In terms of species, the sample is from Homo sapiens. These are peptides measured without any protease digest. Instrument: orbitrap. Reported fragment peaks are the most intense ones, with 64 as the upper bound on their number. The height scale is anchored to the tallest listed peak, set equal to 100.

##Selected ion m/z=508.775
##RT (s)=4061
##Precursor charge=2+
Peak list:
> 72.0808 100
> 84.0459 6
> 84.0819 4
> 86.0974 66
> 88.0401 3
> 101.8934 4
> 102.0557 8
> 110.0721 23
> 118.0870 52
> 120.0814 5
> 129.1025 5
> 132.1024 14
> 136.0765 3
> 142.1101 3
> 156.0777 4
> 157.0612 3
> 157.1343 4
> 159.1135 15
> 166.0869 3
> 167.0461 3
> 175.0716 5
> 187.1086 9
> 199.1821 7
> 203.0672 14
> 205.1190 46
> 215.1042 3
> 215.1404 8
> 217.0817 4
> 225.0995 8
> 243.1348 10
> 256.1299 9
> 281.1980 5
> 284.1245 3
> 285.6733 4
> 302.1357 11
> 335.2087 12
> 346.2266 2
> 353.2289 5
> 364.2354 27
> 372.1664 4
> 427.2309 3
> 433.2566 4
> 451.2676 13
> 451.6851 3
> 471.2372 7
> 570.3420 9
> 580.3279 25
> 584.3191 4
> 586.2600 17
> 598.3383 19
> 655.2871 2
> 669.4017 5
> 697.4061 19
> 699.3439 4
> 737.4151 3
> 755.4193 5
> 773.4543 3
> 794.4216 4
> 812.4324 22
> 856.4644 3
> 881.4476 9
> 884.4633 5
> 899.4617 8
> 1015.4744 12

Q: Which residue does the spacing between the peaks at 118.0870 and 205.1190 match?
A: The spacing of 87.0320 matches serine (S), whose residue mass is 87.0320.

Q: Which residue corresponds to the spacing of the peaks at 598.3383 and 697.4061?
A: The two peaks differ by 99.0678; this matches valine (V), residue mass 99.0684.

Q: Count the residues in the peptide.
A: 9 residues.

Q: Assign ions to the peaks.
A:
118.0870: y1
205.1190: y2
364.2354: b3
451.2676: b4
598.3383: b5
697.4061: b6
812.4324: b7
899.4617: b8
187.1086: y2-H2O
302.1357: y3-H2O
346.2266: b3-H2O
433.2566: b4-H2O
580.3279: b5-H2O
794.4216: b7-H2O
881.4476: b8-H2O
199.1821: a2
570.3420: a5
175.0716: DS-CO internal
203.0672: DS internal
215.1042: VD internal
225.0995: HS internal
372.1664: HSF internal
471.2372: HSFV internal
72.0808: immonium V
86.0974: immonium L/I
88.0401: immonium D
110.0721: immonium H
120.0814: immonium F

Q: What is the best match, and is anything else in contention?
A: LLHSFVDSV
Assignment confidence: 0.99
Close rivals: nothing close